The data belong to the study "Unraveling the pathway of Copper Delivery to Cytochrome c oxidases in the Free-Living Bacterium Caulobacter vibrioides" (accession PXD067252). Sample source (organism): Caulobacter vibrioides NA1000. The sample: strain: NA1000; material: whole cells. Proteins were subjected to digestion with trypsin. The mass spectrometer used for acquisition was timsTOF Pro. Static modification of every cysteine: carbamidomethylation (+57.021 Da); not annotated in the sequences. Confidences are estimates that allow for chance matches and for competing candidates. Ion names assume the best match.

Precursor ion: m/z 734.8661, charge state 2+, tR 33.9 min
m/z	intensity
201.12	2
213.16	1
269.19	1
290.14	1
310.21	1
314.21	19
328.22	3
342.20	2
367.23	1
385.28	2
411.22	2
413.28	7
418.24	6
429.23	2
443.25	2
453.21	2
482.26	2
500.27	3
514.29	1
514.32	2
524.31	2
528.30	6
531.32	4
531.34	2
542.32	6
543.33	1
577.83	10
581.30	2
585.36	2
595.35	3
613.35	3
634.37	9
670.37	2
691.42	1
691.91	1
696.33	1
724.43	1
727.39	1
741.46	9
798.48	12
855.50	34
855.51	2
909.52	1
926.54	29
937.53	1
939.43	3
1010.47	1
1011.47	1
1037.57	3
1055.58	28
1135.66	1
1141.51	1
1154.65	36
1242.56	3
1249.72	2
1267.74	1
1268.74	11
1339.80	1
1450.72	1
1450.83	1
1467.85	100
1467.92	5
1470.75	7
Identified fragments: 453.21 [y4] | 581.30 [y5 +K] | 696.33 [y6 +D] | 939.43 [y8 +GW] | 1010.47 [y9 +A] | 1141.51 [y10 +M] | 1242.56 [y11 +T] | 328.22 [b3 +LLT] | 310.21 [b3-H2O]
Top hit: LLTMAGWDKPAEH
Est. probability: 90%
Lower-ranked matches: none close
Modifications: none
Chemical formula: C66H101N17O19S
Calculated monoisotopic mass: 1467.7180 Da
Precursor mass error: -0.3 ppm
Bond coverage: 7 of 12
Source protein: Zinc metalloprotease (CCNA_03619, A0A0H3CCN8)
Residues: 238-250
Taxon: Caulobacter vibrioides
Specificity: one end was not made by the enzyme
Order taken from the database: G6-W7, P10-H13